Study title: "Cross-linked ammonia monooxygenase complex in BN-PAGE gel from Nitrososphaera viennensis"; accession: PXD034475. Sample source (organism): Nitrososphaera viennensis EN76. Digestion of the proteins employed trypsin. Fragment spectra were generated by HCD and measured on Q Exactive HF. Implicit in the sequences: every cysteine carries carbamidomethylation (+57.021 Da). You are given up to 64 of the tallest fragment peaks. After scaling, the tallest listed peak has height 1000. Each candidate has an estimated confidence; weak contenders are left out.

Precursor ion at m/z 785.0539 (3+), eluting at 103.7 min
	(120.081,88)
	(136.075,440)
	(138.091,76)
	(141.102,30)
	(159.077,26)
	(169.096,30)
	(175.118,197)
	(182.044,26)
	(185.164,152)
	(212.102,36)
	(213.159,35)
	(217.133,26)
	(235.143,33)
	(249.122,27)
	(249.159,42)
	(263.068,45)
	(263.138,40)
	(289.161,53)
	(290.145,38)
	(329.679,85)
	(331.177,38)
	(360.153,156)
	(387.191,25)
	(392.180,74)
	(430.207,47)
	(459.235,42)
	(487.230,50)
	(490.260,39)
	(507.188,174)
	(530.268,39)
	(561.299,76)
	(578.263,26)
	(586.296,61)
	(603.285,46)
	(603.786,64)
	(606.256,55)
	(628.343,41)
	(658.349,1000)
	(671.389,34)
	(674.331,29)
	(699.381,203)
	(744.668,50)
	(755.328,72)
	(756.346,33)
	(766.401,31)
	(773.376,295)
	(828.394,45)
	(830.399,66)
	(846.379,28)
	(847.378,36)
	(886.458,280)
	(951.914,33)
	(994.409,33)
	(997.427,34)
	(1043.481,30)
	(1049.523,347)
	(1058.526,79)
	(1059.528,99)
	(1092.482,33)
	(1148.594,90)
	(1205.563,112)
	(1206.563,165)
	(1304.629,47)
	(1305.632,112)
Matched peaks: 120.081 imm(F), 136.075 imm(Y), 141.102 AP-28 internal, 169.096 AP internal, 175.118 y1, 185.164 a2, 212.102 GPG internal, 213.159 b2, 235.143 VY-28 internal, 263.068 DM(ox) internal, 263.138 VY internal, 290.145 y2, 329.679 y6^2, 360.153 PFD internal, 387.191 y7^2, 392.180 YLD internal, 430.207 PGGFA internal, 490.260 y4, 507.188 PFDM(ox) internal, 561.299 y5, 606.256 PFDM(ox)V internal, 628.343 b7, 658.349 y6, 671.389 a8, 699.381 b8, 756.346 y7-17, 773.376 y7, 886.458 y8, 1049.523 y9, 1058.526 b11, 1059.528 b11 13C, 1148.594 y10, 1205.563 b12, 1206.563 b12 13C, 1304.629 b13
First choice: VIGPGGFAPFDM(ox)VYLDPATVDR, high
Modified residues: oxidation on M12
Molecular formula: C108H161N25O32S
Calculated mass: 2352.1460 Da
Precursor error: -2.6 ppm
Matched intensity: 79%
Cleavages seen: 13 of 21
Source protein: Uncharacterized protein (NVIE_000620, A0A060HFU0)
Location: 97-118
Organism: Nitrososphaera viennensis
Measured neutral mass: 2352.140 Da
Order not shown by the fragments: V1-I2, G3-F7, P9-D11, T19-V20